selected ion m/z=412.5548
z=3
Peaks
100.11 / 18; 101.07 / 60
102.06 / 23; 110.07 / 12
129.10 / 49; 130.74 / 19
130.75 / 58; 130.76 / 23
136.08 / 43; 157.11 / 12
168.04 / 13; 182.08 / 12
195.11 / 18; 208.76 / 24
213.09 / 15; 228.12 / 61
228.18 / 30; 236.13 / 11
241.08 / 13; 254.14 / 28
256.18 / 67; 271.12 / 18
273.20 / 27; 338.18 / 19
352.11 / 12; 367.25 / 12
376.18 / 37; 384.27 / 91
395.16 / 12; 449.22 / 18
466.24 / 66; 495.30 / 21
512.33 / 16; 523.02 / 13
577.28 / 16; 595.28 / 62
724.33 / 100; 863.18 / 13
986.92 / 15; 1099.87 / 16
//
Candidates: {"RVKQEEQRY": "confident, 99%"}
Modifications: none
Formula: C52H86N18O17
Calculated monoisotopic mass: 1234.6418 Da
Share of listed intensity explained: 55%
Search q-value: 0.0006
Organism: Homo sapiens
Annotation: 101.07 immonium Q; 102.06 immonium E; 136.08 immonium Y; 182.08 y1; 228.18 a2; 256.18 b2; 338.18 y2; 367.25 b3-NH3; 384.27 b3; 449.22 y3-NH3; 466.24 y3; 495.30 b4-NH3; 512.33 b4; 577.28 y4-H2O; 595.28 y4; 724.33 y5

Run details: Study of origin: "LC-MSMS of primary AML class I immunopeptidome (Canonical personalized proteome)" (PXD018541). organism=Homo sapiens. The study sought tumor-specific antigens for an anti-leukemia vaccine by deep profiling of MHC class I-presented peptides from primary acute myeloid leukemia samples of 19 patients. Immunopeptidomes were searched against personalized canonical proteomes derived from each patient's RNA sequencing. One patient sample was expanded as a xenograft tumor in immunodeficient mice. Recorded for this sample: material: leukemic blasts; clinical group: acute myeloid leukemia; extract: MHC class I peptides. Take into account that no protease digestion was applied to these peptides. The peptides were measured on Q Exactive HF.